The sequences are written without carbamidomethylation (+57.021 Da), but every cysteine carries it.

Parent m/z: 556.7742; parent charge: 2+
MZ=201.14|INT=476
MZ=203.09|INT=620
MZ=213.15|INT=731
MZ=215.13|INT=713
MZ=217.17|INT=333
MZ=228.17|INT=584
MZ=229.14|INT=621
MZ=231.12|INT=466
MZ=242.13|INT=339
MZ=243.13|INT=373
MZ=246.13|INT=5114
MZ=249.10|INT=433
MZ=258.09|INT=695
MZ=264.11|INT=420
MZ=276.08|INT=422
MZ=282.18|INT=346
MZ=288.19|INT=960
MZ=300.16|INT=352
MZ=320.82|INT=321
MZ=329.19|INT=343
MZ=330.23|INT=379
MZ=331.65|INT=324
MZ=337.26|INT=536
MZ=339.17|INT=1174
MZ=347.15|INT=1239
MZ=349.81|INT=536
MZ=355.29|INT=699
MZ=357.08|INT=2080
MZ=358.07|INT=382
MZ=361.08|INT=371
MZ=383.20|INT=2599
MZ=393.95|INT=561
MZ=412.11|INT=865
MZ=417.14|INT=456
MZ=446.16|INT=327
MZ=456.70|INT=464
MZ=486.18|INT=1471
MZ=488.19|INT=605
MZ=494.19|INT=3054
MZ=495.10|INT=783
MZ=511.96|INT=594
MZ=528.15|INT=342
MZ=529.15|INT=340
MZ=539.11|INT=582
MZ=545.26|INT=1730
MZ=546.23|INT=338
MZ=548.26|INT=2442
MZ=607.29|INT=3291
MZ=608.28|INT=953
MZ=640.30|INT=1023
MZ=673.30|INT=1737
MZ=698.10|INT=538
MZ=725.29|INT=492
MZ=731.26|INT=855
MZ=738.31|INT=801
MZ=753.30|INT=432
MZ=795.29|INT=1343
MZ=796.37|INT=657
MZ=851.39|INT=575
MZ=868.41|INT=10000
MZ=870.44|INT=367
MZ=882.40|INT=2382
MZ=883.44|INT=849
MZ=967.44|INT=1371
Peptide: ETSGMLFTAR 99%
Modifications: none
Chemical formula: C47H77N13O16S
Monoisotopic mass: 1111.5332 Da
Precursor error: +0.6 ppm
Explained intensity: 40%
Protein's organism: Bacillus subtilis
Observed mass: 1111.534 Da
Peak identities:
- 203.09: a(2)
- 213.15: b(2)-H2O
- 228.17: y(2)-H2O
- 229.14: y(2)-NH3
- 231.12: b(2)
- 246.13: y(2)
- 300.16: b(3)-H2O
- 329.19: y(3)-H2O
- 347.15: y(3)
- 357.08: b(4)-H2O
- 488.19: b(5)-H2O
- 494.19: y(4)
- 495.10: y(4) iso1
- 607.29: y(5)
- 608.28: y(5) iso1
- 738.31: y(6)
- 795.29: y(7)
- 796.37: y(7) iso1
- 882.40: y(8)
- 883.44: y(8) iso1

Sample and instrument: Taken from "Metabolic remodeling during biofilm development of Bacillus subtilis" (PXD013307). The biological material was derived from Bacillus subtilis subsp. subtilis NCIB 3610 = ATCC 6051 = DSM 10. Experimental condition: strain: NCIB 3610; material: pellicle biofilm cells; time: 32 h. Protein cleavage by trypsin. The experiment used HCD for fragmentation. Fragment tolerance: 0.5 m/z.